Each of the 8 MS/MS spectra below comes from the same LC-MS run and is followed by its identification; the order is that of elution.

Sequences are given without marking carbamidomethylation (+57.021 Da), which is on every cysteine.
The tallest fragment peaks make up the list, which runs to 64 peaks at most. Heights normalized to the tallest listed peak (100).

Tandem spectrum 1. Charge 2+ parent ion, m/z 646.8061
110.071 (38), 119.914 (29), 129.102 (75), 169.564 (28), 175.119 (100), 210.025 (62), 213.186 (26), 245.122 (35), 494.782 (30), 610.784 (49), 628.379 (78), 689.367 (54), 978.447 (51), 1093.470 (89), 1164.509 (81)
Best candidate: KADCETYLHR [0.99]
Calculated mass: 1291.5979 Da; Intensity explained: 50%; Cleavages seen: 5 of 9
What each peak is: 110.071: immonium H; 175.119: y1; 689.367: y5; 978.447: y7; 1093.470: y8; 1164.509: y9

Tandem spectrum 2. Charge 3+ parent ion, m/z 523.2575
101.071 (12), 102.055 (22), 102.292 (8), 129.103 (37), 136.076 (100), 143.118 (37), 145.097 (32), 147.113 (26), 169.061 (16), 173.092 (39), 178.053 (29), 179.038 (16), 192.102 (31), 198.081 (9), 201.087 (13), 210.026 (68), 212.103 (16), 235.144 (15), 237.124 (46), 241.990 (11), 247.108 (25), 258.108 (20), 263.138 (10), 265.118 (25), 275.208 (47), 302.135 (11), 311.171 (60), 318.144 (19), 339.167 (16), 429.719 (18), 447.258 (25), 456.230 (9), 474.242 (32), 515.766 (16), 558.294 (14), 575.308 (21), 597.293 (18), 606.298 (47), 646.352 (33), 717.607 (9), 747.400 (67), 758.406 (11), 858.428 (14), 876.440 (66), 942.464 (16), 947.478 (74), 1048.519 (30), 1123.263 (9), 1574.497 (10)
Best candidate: EGAVYTAETAQGDKK [0.99]
Calculated mass: 1566.7526 Da; Intensity explained: 72%; Cleavages seen: 11 of 14
What each peak is: 101.071: immonium Q; 102.055: a1; 129.103: y1-H2O; 136.076: immonium Y; 145.097: internal-TA-CO; 147.113: y1; 169.061: b2-H2O; 173.092: internal-TA; 201.087: internal-AE; 235.144: internal-VY-CO; 237.124: internal-YT-CO; 247.108: internal-YT-H2O; 258.108: b3; 263.138: internal-VY; 265.118: internal-YT; 275.208: y2; 302.135: internal-TAE; 339.167: b4-H2O; 429.719: y8-H2O^2; 447.258: y4; 474.242: y9^2; 515.766: y10-H2O^2; 575.308: y5; 597.293: y11-H2O^2; 606.298: y11^2; 646.352: y6; 747.400: y7; 858.428: y8-H2O; 876.440: y8; 947.478: y9; 1048.519: y10

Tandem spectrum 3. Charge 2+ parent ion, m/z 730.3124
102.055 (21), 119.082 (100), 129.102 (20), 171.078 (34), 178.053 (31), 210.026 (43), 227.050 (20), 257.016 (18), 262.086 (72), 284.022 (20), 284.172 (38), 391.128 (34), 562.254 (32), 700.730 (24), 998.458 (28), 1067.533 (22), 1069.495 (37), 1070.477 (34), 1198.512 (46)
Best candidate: TCEASYSVDYHK [0.90]
Calculated mass: 1458.6085 Da; Intensity explained: 37%; Cleavages seen: 4 of 11
What each peak is: 102.055: immonium E; 129.102: y1-H2O; 262.086: b2; 284.172: y2; 391.128: b3; 998.458: y8; 1069.495: y9

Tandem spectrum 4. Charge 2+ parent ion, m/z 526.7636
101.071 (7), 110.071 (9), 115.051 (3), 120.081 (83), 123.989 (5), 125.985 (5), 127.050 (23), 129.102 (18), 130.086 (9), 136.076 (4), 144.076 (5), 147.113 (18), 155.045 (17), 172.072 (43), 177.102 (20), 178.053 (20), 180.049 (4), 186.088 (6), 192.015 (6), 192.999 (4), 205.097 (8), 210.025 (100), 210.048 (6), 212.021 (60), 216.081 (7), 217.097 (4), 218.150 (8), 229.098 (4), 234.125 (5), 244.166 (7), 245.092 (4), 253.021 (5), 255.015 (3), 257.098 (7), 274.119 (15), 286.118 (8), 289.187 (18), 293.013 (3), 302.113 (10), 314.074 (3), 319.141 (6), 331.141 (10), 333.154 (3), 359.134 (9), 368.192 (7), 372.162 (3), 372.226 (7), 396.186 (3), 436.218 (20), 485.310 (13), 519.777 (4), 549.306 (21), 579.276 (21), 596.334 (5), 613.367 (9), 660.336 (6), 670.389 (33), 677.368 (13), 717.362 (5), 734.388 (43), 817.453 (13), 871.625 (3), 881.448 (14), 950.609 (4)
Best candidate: GNFGQLM(+15.99)AAK [0.99]
Calculated mass: 1051.5121 Da; Intensity explained: 56%; Cleavages seen: 8 of 9
What each peak is: 101.071: immonium Q; 120.081: immonium F; 129.102: y1-H2O; 130.086: y1-NH3; 144.076: a2; 147.113: y1; 155.045: b2-NH3; 172.072: b2; 177.102: internal-FG-CO; 186.088: internal-GQ; 205.097: internal-FG; 218.150: y2; 289.187: y3; 302.113: b3-NH3; 319.141: b3; 333.154: internal-FGQ; 359.134: b4-NH3; 372.226: y4-CH4SO; 436.218: y4; 485.310: y5-CH4SO; 549.306: y5; 613.367: y6-CH4SO; 660.336: y6-NH3; 670.389: y7-CH4SO; 677.368: y6; 717.362: y7-NH3; 734.388: y7; 817.453: y8-CH4SO; 881.448: y8

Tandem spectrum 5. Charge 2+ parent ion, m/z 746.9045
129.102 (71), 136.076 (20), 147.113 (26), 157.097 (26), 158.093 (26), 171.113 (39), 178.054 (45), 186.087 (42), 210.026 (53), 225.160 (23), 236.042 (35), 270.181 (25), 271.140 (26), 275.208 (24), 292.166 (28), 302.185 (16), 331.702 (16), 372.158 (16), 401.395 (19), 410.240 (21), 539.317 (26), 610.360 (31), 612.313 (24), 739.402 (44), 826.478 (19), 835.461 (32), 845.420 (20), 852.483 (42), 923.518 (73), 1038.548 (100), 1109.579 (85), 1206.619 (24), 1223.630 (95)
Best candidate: LGVNADAIEATYKK [0.99]
Calculated mass: 1491.7933 Da; Intensity explained: 75%; Cleavages seen: 11 of 13
What each peak is: 129.102: y1-H2O; 136.076: immonium Y; 147.113: y1; 157.097: internal-GV; 158.093: internal-NA-CO; 171.113: b2; 186.087: internal-NA; 270.181: b3; 271.140: internal-GVN; 275.208: y2; 292.166: internal-YK; 539.317: y4; 610.360: y5; 612.313: y11^2; 739.402: y6; 835.461: y7-NH3; 852.483: y7; 923.518: y8; 1038.548: y9; 1109.579: y10; 1223.630: y11

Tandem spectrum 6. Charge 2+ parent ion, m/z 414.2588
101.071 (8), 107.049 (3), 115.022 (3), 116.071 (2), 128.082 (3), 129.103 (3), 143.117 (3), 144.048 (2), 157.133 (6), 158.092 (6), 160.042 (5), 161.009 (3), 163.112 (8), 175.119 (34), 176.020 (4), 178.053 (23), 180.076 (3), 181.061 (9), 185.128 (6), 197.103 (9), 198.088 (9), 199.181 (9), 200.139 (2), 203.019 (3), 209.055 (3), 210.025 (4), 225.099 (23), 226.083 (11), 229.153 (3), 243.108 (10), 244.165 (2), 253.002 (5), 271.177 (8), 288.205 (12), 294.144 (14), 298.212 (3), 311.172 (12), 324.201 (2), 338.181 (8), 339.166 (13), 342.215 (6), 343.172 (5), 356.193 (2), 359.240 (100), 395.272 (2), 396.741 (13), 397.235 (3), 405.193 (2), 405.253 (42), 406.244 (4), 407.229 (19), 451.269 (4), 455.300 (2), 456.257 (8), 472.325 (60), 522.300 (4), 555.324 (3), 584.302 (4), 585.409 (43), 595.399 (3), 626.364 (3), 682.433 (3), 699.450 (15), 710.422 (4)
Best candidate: QNLIALR [0.99]
Calculated mass: 826.5025 Da; Intensity explained: 65%; Cleavages seen: 6 of 6
What each peak is: 101.071: a1; 157.133: internal-IA-CO; 158.092: y1-NH3; 175.119: y1; 185.128: internal-IA; 225.099: b2-H2O; 226.083: b2-NH3; 243.108: b2; 271.177: y2-NH3; 288.205: y2; 298.212: internal-LIA; 338.181: b3-H2O; 339.166: b3-NH3; 342.215: y3-NH3; 356.193: b3; 359.240: y3; 405.253: p-H2O^2; 451.269: b4-H2O; 455.300: y4-NH3; 472.325: y4; 522.300: b5-H2O; 585.409: y5; 699.450: y6

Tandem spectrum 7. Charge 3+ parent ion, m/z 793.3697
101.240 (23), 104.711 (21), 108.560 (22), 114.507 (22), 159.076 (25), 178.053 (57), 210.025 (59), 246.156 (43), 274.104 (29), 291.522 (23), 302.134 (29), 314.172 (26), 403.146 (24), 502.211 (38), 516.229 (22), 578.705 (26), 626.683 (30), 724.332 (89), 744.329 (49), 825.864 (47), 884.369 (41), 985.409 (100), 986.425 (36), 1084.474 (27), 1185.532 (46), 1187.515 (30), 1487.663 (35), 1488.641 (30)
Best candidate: VSDAEIIYGSSATVTCPEHDAR [0.90]
Calculated mass: 2377.0856 Da; Intensity explained: 62%; Cleavages seen: 10 of 21
What each peak is: 159.076: internal-SA; 246.156: y2; 274.104: internal-SDA; 302.134: b3; 314.172: internal-AEI; 403.146: internal-SDAE; 502.211: b5; 724.332: y6; 744.329: y14^2; 825.864: y15^2; 884.369: y7; 985.409: y8; 1084.474: y9; 1185.532: y10; 1487.663: y14

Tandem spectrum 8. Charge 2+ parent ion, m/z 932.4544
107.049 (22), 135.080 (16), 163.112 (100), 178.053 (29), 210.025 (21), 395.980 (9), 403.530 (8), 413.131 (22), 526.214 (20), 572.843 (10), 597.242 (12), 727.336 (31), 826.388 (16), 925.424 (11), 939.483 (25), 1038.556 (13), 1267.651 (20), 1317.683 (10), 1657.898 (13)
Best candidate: (-17.03)-QADDLATQVLVSSGYASR [0.90]
Calculated mass: 1862.9010 Da; Intensity explained: 38%; Cleavages seen: 6 of 17
What each peak is: 413.131: b4; 526.214: b5; 597.242: b6; 727.336: y7; 925.424: b9; 939.483: y9; 1038.556: y10; 1267.651: y12

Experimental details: Cleavage enzyme: trypsin. Measured on Q Exactive (HCD).